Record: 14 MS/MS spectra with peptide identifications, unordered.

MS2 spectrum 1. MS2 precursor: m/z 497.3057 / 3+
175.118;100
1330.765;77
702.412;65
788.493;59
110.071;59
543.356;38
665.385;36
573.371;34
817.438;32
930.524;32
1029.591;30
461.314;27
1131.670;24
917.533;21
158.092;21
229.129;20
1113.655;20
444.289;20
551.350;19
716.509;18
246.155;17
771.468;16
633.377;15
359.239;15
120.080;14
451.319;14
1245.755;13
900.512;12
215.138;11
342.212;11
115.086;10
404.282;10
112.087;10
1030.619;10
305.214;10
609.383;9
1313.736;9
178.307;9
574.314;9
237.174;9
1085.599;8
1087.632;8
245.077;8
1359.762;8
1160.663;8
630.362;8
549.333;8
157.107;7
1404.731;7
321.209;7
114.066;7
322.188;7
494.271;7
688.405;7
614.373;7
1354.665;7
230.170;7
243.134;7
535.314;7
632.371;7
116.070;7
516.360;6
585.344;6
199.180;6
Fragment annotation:
mz,ion
175.118,y1
246.155,y2
359.239,y3
573.371,y5
702.412,y6
817.438,y7
930.524,y8
1029.591,y9
461.314,b1
788.493,b4
917.533,b5
1030.619,b6
1131.670,b7
157.107,y1-H2O
158.092,y1-NH3
229.129,y2-NH3
342.212,y3-NH3
543.356,b2-NH3
771.468,b4-NH3
900.512,b5-NH3
1113.655,b7-H2O
215.138,int. LT
243.134,int. EL
245.077,int. DE
112.087,immonium R-NH3
305.214,cleaved tag
Top hit: (tmtpro)-RVLDELTLAR, 99%
Chemical formula: C59[13C]7H117N17[15N]2O19

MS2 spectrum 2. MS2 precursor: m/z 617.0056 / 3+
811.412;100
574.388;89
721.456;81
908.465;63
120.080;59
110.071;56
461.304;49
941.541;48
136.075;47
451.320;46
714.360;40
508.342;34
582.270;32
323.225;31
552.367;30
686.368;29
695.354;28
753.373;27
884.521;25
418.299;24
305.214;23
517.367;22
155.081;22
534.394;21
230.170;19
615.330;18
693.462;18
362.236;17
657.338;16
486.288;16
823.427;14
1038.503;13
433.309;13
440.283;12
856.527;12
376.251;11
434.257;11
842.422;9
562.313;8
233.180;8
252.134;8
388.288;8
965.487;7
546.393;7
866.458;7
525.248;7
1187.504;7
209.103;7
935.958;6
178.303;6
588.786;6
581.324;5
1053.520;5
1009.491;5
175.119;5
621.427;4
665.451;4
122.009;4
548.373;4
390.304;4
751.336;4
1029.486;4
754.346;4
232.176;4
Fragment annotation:
mz,ion
451.320,y1
508.342,y2
657.338,y3
714.360,y4
811.412,y5
908.465,y6
965.487,y7
362.236,b1
461.304,b2
574.388,b3
721.456,b4
884.521,b5
941.541,b6
433.309,a2
546.393,a3
693.462,a4
856.527,a5
155.081,int. GP
252.134,int. GPP
120.080,immonium F
136.075,immonium Y
305.214,cleaved tag
Top hit: [+304.2071]-GVLFYGPPGC[+45.9877]GK[+304.2071], 90%

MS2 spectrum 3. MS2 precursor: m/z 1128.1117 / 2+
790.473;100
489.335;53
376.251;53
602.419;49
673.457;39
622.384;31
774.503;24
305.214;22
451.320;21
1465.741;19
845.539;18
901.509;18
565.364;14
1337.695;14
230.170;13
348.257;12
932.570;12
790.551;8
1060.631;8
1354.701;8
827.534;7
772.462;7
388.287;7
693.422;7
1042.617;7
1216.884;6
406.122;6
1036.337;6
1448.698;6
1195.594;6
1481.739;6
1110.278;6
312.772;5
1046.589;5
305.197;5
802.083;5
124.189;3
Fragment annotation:
mz,ion
451.320,y1
565.364,y2
622.384,y3
693.422,y4
790.473,y5
1046.589,y7
1195.594,y8
376.251,b1
489.335,b2
602.419,b3
673.457,b4
774.503,b5
845.539,b6
932.570,b7
1060.631,b8
1337.695,b10
1465.741,b11
901.509,y6-NH3
827.534,b6-H2O
1042.617,b8-H2O
348.257,a1
406.122,int. QC[+45.9877]Q
305.214,cleaved tag
Top hit: [+304.2071]-ALLATASQC[+45.9877]QQPAGNK[+304.2071], 90%

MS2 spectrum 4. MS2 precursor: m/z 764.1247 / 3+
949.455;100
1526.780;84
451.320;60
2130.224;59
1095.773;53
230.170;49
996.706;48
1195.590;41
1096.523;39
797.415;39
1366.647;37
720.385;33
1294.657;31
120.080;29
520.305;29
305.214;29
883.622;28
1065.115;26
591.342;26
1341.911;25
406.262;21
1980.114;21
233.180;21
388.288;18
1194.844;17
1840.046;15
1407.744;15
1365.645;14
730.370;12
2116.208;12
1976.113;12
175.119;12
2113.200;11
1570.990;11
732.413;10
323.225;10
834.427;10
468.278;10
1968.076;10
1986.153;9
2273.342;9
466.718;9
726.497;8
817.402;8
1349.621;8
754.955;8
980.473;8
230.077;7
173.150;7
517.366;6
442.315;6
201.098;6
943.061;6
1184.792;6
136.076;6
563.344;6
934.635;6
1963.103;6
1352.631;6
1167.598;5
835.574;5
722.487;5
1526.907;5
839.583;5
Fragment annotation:
mz,ion
451.320,y1
883.622,y2
442.315,y2 2+
996.706,y3
1095.773,y4
1194.844,y5
1341.911,y6
1570.990,y8
943.061,y11 2+
406.262,b1
520.305,b2
591.342,b3
720.385,b4
834.427,b5
949.455,b6
1096.523,b7
1195.590,b8
1294.657,b9
1407.744,b10
1840.046,b11
817.402,b5-NH3
563.344,a3
1167.598,a8
230.077,int. ND
120.080,immonium F
305.214,cleaved tag
Top hit: (tmtpro)-TNAENDFVVLK(tmtpro)K(tmtpro), 99%
Chemical formula: C85[13C]21H175N19[15N]6O29

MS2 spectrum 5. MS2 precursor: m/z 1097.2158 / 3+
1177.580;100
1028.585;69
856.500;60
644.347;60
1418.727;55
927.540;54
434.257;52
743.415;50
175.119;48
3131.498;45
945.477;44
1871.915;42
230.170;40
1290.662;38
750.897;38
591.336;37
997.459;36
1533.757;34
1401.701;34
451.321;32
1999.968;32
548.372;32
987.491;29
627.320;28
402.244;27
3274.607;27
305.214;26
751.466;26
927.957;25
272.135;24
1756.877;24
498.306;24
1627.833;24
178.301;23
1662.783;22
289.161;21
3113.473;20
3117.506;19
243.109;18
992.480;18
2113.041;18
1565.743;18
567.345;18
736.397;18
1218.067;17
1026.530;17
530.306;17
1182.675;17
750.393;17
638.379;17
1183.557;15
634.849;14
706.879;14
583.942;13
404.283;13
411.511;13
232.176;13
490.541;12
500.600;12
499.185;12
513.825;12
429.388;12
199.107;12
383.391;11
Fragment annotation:
mz,ion
175.119,y1
289.161,y2
402.244,y3
530.306,y4
644.347,y5
743.415,y6
856.500,y7
927.540,y8
1028.585,y9
1177.580,y10
1290.662,y11
1418.727,y12
1533.757,y13
1662.783,y14
434.257,b1
498.306,b3 2+
591.336,b5 2+
634.849,b6 2+
706.879,b8 2+
750.393,b9 2+
1627.833,b10
1756.877,b11
1871.915,b12
1999.968,b13
2113.041,b14
272.135,y2-NH3
627.320,y5-NH3
1401.701,y12-NH3
927.957,b12-NH3 2+
243.109,int. NQ
305.214,cleaved tag
Top hit: [+304.2071]-EK[+304.2071]EGESSGSQEDQLC[+45.9877]TALVNQLNR, 90%

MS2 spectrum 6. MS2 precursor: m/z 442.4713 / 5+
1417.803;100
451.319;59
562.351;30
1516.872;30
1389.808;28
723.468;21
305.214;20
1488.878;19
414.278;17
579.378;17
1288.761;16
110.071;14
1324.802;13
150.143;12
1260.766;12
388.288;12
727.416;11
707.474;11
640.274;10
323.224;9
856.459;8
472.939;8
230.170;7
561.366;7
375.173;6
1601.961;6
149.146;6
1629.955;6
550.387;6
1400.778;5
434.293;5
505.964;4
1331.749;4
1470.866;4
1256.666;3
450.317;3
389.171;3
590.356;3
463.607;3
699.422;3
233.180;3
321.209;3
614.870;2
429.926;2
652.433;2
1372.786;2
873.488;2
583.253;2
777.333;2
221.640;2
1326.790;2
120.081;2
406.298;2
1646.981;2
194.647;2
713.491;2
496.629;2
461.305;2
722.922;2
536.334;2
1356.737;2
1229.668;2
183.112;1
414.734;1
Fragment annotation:
mz,ion
451.319,y1
579.378,y2
590.356,b2
727.416,b3
856.459,b4
1288.761,b5
1417.803,b6
1516.872,b7
1629.955,b8
434.293,y1-NH3
561.366,y2-H2O
562.351,y2-NH3
1601.961,y8-NH3
1400.778,b6-NH3
699.422,a3
1260.766,a5
1389.808,a6
1488.878,a7
110.071,immonium H
305.214,cleaved tag
Top hit: (tmtpro)-REHEK(tmtpro)EVLQK(tmtpro), 99%
Chemical formula: C79[13C]21H169N21[15N]6O27

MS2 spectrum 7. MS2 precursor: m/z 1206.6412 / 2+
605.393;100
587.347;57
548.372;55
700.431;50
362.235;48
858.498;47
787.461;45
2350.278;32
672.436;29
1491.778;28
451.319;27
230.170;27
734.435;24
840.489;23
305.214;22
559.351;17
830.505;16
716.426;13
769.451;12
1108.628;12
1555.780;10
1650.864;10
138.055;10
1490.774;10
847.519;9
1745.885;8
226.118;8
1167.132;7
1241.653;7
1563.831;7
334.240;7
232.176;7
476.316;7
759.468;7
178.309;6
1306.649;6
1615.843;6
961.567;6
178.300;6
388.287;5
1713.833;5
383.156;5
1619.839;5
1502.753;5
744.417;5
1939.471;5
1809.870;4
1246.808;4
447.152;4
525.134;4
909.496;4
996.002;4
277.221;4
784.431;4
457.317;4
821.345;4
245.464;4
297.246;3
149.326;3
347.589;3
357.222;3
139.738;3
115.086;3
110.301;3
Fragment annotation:
mz,ion
451.319,y1
548.372,y2
605.393,y3
734.435,y4
847.519,y5
961.567,y6
1108.628,y7
362.235,b1
587.347,b3
700.431,b4
787.461,b5
858.498,b6
716.426,y4-H2O
1490.774,y11-CH4SO
769.451,b5-H2O
840.489,b6-H2O
334.240,a1
559.351,a3
672.436,a4
759.468,a5
830.505,a6
226.118,int. PQ
447.152,int. PSM(ox)D
305.214,cleaved tag
Top hit: (tmtpro)-GPQISAPSM(ox)DFNLEGPK(tmtpro), 99%
Chemical formula: C94[13C]14H172N22[15N]4O33S

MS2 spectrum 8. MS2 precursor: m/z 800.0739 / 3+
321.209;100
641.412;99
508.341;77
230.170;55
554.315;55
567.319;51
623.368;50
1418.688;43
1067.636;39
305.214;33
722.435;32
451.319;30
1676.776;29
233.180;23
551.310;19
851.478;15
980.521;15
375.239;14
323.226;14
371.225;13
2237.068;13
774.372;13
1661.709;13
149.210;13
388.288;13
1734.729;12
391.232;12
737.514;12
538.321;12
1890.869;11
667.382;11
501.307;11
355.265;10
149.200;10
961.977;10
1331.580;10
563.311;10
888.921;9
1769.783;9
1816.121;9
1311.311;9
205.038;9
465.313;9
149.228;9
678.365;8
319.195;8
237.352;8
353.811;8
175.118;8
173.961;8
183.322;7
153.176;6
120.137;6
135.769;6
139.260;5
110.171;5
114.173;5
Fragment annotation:
mz,ion
451.319,y1
508.341,y2
623.368,y3
722.435,y4
851.478,y5
980.521,y6
1331.580,y9
1661.709,y13
737.514,b1
1067.636,b5
1418.688,b8
774.372,b9 2+
1676.776,b10
1890.869,b12
305.214,cleaved tag
Top hit: [+304.2071]-K[+304.2071]GTGDC[+45.9877]SDEEVDGK[+304.2071], 90%

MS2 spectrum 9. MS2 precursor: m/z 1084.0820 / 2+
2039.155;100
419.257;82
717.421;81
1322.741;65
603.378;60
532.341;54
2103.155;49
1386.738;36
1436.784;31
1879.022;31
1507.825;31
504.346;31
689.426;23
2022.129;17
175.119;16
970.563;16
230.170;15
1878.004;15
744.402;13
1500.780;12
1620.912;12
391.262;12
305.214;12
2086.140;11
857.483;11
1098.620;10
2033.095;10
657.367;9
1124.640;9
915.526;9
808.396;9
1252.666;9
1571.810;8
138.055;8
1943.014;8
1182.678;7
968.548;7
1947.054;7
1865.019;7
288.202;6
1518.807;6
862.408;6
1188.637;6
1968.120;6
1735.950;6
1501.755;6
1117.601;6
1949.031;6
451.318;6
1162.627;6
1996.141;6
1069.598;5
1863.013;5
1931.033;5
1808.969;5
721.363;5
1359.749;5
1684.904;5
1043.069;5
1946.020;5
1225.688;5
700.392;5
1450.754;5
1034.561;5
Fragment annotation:
mz,ion
175.119,y1
288.202,y2
721.363,y6
808.396,y7
1034.561,y9
1450.754,y13
419.257,b1
532.341,b2
603.378,b3
717.421,b4
915.526,b6
1359.749,b10
657.367,y6-CH4SO
744.402,y7-CH4SO
857.483,y8-CH4SO
970.563,y9-CH4SO
1117.601,y10-CH4SO
1188.637,y11-CH4SO
1386.738,y13-CH4SO
1500.780,y14-CH4SO
1571.810,y15-CH4SO
1684.904,y16-CH4SO
700.392,b4-NH3
968.548,b7-H2O
1069.598,b8-CH4SO
1182.678,b9-CH4SO
391.262,a1
504.346,a2
689.426,a4
305.214,cleaved tag
Top hit: (tmtpro)-NIANPTAM(ox)LLSATNM(ox)LR, 99%
Chemical formula: C85[13C]7H160N24[15N]2O29S2

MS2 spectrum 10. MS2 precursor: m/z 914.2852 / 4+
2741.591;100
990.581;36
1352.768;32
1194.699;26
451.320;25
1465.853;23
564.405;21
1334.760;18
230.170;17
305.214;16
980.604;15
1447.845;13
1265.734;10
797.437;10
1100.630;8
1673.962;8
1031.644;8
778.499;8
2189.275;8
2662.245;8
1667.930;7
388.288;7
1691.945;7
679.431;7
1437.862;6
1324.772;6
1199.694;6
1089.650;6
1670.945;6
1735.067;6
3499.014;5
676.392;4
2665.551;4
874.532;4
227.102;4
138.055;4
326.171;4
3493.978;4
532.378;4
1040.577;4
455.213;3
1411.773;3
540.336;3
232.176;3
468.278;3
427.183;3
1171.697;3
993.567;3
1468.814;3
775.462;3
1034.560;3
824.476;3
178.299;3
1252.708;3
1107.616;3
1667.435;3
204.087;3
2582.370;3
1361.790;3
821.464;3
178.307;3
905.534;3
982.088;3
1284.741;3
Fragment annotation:
mz,ion
451.320,y1
564.405,y2
679.431,y3
778.499,y4
990.581,y6
1089.650,y7
1735.067,y11
982.088,y13 2+
2189.275,y15
980.604,b4
540.336,b5 2+
1194.699,b6
1265.734,b7
1352.768,b8
1465.853,b9
1691.945,b11
1334.760,b8-H2O
1447.845,b9-H2O
1324.772,a8
1437.862,a9
227.102,int. PE
326.171,int. PEV
427.183,int. PDVD
455.213,int. PEVE
532.378,int. VK(tmtpro)
305.214,cleaved tag
Top hit: (tmtpro)-GK(tmtpro)ADVDASLPEVEGGVK(tmtpro)VPDVDIK(tmtpro), 99%
Chemical formula: C138[13C]28H277N31[15N]8O50

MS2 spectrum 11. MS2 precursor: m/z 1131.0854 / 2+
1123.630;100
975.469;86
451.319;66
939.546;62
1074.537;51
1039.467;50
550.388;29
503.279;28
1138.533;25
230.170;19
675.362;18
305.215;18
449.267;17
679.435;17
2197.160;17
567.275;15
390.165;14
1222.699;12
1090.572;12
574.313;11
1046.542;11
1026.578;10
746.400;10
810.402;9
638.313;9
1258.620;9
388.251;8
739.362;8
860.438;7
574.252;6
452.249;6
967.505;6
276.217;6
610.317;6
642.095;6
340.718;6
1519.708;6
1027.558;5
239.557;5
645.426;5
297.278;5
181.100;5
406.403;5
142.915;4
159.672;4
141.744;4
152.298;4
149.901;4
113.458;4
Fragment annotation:
mz,ion
451.319,y1
550.388,y2
679.435,y3
939.546,y5
1026.578,y6
1123.630,y7
1222.699,y8
452.249,b1
567.275,b2
638.313,b3
739.362,b4
810.402,b5
1039.467,b7
1138.533,b8
503.279,b2-CH4SO
574.313,b3-CH4SO
675.362,b4-CH4SO
746.400,b5-CH4SO
860.438,b6-CH4SO
975.469,b7-CH4SO
1074.537,b8-CH4SO
1258.620,b10-CH4SO
610.317,a3
390.165,int. PYE
574.252,int. PSPYE
305.215,cleaved tag
Top hit: (tmtpro)-M(ox)DATANDVPSPYEVK(tmtpro), 99%
Chemical formula: C86[13C]14H159N19[15N]4O33S

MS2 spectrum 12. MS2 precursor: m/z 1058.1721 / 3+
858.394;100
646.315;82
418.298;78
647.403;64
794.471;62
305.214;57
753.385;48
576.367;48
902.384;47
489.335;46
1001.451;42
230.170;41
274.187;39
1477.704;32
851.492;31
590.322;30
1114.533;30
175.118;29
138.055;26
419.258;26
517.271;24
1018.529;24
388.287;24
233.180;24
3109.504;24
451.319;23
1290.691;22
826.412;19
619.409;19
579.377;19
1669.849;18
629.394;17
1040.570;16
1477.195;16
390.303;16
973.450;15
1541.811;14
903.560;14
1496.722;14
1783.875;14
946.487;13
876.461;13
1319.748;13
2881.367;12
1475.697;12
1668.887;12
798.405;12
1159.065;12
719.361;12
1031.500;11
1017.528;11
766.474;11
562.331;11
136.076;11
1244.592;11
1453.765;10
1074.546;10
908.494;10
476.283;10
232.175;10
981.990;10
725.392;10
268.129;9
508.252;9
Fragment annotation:
mz,ion
175.118,y1
274.187,y2
517.271,y4
646.315,y5
858.394,y7
1290.691,y8
1453.765,y9
1783.875,y12
419.258,b1
476.283,b2
590.322,b3
753.385,b4
902.384,b5
1001.451,b6
1114.533,b7
826.412,y11-NH3 2+
562.331,a3
725.392,a4
973.450,a6
136.076,immonium Y
305.214,cleaved tag
Top hit: [+304.2071]-NGNYC[+45.9877]VLQM[+15.9949]DQSYK[+304.2071]PDENEVR, 90%

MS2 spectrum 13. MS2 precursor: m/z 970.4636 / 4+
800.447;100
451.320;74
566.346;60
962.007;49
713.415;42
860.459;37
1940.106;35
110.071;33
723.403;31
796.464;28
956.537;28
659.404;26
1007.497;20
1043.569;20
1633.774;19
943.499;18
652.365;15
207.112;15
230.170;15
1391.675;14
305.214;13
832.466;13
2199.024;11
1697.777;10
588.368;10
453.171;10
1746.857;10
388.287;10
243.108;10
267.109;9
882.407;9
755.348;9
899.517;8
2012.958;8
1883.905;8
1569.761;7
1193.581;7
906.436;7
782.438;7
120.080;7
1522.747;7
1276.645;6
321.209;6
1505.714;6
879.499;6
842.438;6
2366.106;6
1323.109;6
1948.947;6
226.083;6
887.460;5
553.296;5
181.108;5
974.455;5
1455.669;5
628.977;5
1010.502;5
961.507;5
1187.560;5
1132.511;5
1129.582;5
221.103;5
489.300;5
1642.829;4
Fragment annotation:
mz,ion
451.320,y1
566.346,y2
713.415,y3
800.447,y4
899.517,y5
956.537,y6
1043.569,y7
553.296,b2
652.365,b3
723.403,b4
860.459,b5
1007.497,b6
1193.581,b7
1455.669,b9
1697.777,b11
974.455,b13 2+
782.438,y4-H2O
489.300,b2-CH4SO
588.368,b3-CH4SO
659.404,b4-CH4SO
796.464,b5-CH4SO
943.499,b6-CH4SO
1129.582,b7-CH4SO
1276.645,b8-CH4SO
1391.675,b9-CH4SO
1505.714,b10-CH4SO
1633.774,b11-CH4SO
1746.857,b12-CH4SO
2012.958,b14-CH4SO
2199.024,b16-CH4SO
832.466,a5
243.108,int. NQ
267.109,int. HE
453.171,int. HEAD
110.071,immonium H
120.080,immonium F
305.214,cleaved tag
Top hit: (tmtpro)-M(ox)TVAHM(ox)WFDNQIHEADTTENQSGVSFDK(tmtpro), 99%
Chemical formula: C155[13C]14H254N40[15N]4O56S2

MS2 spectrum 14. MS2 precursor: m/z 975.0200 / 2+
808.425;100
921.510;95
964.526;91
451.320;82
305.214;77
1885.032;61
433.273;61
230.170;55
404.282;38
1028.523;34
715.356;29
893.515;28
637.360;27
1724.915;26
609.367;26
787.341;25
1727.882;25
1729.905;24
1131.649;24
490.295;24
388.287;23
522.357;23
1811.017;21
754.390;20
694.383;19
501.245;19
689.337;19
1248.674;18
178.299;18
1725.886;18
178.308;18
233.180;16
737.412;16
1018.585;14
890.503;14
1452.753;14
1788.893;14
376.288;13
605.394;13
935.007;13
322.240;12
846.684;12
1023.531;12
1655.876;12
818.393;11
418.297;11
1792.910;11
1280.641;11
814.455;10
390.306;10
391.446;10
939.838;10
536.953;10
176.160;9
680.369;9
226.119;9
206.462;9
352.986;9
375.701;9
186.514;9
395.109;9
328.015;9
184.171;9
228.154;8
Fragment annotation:
mz,ion
451.320,y1
522.357,y2
818.393,y4
1028.523,y6
433.273,b1
490.295,b2
637.360,b3
694.383,b4
808.425,b5
921.510,b6
1131.649,b8
1280.641,b9
605.394,y3-CH4SO
754.390,y4-CH4SO
964.526,y6-CH4SO
1248.674,y9-CH4SO
609.367,a3
893.515,a6
305.214,cleaved tag
Top hit: [+304.2071]-QGFGNLPIC[+45.9877]M[+15.9949]AK[+304.2071], 90%

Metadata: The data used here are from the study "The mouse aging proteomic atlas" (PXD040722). The sample was obtained from Mus musculus. Digestion: trypsin. Instrument of acquisition: Orbitrap Fusion Lumos.